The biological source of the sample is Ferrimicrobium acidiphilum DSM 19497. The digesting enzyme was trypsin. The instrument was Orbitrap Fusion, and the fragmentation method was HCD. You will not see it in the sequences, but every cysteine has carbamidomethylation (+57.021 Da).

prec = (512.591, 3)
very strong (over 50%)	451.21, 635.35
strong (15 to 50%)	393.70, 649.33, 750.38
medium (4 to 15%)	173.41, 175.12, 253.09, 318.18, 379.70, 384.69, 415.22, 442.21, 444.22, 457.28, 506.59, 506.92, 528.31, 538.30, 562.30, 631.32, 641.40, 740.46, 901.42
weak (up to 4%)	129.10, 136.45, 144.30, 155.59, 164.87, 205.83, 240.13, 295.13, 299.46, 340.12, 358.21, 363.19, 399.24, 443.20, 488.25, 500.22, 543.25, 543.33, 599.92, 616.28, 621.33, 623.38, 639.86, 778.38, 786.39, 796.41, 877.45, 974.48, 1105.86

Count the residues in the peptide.
12 amino acid residues.

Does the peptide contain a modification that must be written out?
None to report.

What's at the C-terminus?
Arginine [R].

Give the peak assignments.
y1 +R = 175.12; y4 +SYI = 538.30; y5 +P = 635.35; y5^2 = 318.18; y6 +D = 750.38; y7^2 +H = 444.22; y8 +S = 974.48; b3 +REI = 399.24; b4 +Y = 562.30; b5 +S = 649.33; b6 +H = 786.39; b6^2 = 393.70; b7 +D = 901.42; b7^2 = 451.21; b9^2 +PS = 543.25; b5-H2O = 631.32; b6-H2O^2 = 384.69; b7-H2O^2 = 442.21; b10-NH3^2 = 616.28; parent-H2O^3 = 506.59; parent-NH3^3 = 506.92; internal-HD = 253.09; internal-SHD = 340.12

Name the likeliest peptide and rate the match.
REIYSHDPSYIR
Certainty: firm, 99%
Another precursor seems to contribute: EKPQQGQVLAVGPGK (3+, m/z 512.62): y4 = 358.21; y5 = 457.28; y6 = 528.31; y7 = 641.40; y8 = 740.46